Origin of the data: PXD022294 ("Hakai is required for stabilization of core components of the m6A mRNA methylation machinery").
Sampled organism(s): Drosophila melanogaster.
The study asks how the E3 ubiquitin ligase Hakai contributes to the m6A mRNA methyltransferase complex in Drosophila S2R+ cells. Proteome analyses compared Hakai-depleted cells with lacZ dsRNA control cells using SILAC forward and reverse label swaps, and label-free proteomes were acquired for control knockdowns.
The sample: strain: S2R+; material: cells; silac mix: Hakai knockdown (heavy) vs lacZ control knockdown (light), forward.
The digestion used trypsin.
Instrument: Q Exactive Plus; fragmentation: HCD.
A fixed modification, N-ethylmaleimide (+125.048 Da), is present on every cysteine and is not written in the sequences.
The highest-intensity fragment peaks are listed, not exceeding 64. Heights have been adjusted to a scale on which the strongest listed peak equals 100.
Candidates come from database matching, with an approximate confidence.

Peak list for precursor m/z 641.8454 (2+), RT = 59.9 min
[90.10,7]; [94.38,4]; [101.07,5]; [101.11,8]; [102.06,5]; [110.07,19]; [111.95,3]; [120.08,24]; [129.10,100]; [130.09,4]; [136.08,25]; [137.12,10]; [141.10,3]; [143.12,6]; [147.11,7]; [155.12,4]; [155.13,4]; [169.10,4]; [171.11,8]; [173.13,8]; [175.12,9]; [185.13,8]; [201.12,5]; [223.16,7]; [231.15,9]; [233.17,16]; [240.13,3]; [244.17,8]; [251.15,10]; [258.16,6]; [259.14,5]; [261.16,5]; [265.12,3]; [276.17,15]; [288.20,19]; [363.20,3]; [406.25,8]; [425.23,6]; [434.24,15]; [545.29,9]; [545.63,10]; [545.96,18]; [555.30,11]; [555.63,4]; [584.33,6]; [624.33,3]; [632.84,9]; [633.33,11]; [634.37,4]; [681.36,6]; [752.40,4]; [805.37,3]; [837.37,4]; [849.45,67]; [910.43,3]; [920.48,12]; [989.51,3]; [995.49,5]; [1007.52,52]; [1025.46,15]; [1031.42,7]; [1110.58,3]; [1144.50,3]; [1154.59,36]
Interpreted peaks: 175.12 is y1 +R, 288.20 is y2 +I, 681.36 is y5 +YTE, 752.40 is y6 +A, 849.45 is y7 +P, 425.23 is y7 2+, 920.48 is y8 +A, 1007.52 is y9 +S, 1154.59 is y10 +F, 276.17 is b2 +KF, 363.20 is b3 +S, 434.24 is b4 +A, 995.49 is b9, 989.51 is y9-H2O, 258.16 is b2-H2O, 259.14 is b2-NH3, 101.11 is a1, 406.25 is a4, 632.84 is precursor-H2O 2+, 633.33 is precursor-NH3 2+, 141.10 is AP-CO internal, 169.10 is AP internal, 240.13 is APA internal, 265.12 is YT internal, 102.06 is immonium E, 120.08 is immonium F, 136.08 is immonium Y
Rank 1: KFSAPAYTEIR
Assignment confidence: secure, 99%
PTMs: none
Precursor mass error: +3.5 ppm
Matched intensity: 51%
Cleavages seen: 8 of 10
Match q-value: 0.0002
Protein: serine C-palmitoyltransferase (lace, Q9U912)
Residues: 45-55
Species: Drosophila melanogaster
Residues the ladder does not order: Y7-E9